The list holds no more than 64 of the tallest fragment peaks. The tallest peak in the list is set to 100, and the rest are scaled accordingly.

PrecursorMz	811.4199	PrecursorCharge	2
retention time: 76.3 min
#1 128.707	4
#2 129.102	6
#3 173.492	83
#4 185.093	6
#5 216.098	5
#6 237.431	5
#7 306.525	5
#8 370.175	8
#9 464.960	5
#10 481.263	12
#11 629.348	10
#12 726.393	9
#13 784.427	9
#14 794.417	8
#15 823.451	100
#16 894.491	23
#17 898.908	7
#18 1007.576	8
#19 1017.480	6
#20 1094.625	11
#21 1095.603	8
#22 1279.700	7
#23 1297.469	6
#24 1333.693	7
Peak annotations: int(PS) (185.093), int(QS) (216.098), int(PSGQ) (370.175), y5 (629.348), y6 (726.393), y7 (823.451), y8 (894.491), y9 (1007.576), y10 (1094.625), y12 (1279.700)
First choice: TGPSGQSLAPPPPPYR, probability 0.90
Modifications: none | Share of listed intensity explained: 52% | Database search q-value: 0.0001 | Species: Homo sapiens | Measured neutral mass: 1620.825 Da | Stretches of unproven order: T1-S4, G5-Q6, P12-R16

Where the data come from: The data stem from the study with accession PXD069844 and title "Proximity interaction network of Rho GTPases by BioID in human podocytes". organism=Homo sapiens. Experimental condition: material: immortalized podocytes, streptavidin pulldown; treatment: BioID bait Cdc42; genotype: wild type. Enzymatic digestion was performed using trypsin. The mass spectrometer used for acquisition was Orbitrap Fusion.